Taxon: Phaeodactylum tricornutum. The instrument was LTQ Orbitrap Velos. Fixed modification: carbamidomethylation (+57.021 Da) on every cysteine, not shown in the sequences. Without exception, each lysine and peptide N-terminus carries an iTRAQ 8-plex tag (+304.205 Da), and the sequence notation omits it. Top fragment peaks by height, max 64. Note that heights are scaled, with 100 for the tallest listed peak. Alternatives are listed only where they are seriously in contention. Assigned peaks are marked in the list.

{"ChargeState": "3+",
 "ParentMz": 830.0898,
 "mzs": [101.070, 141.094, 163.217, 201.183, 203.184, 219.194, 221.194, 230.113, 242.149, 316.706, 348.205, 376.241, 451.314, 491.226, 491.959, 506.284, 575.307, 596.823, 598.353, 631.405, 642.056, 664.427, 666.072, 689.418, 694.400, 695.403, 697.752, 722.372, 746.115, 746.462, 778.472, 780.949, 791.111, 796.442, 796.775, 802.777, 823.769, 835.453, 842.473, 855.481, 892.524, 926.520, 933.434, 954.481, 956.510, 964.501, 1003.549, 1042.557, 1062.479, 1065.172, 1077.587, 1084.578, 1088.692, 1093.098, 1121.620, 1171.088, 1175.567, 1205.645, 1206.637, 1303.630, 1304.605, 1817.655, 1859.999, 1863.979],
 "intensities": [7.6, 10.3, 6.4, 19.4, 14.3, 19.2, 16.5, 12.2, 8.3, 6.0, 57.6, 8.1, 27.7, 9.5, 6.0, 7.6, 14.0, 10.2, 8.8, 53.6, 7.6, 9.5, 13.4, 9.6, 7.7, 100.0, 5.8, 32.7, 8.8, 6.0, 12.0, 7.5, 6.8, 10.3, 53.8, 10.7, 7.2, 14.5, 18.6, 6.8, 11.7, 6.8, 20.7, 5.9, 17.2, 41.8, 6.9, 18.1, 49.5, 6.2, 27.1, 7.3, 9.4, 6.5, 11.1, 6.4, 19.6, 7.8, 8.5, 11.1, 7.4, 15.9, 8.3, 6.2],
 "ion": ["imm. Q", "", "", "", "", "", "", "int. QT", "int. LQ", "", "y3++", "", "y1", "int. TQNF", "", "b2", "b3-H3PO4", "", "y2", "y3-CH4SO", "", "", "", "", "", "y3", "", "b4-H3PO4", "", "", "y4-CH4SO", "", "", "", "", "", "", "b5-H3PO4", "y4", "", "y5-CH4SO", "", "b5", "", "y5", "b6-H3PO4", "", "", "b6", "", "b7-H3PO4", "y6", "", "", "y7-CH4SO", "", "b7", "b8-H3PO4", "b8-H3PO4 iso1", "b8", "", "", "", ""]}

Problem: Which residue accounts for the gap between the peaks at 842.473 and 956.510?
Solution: The two peaks differ by 114.037; this matches asparagine (N), residue mass 114.043.

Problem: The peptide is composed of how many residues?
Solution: The peptide is 15 residues long.

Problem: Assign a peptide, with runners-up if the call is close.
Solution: SNS[+79.9663]FLELQTQNFPM[+15.9949]K
Conf.: fairly high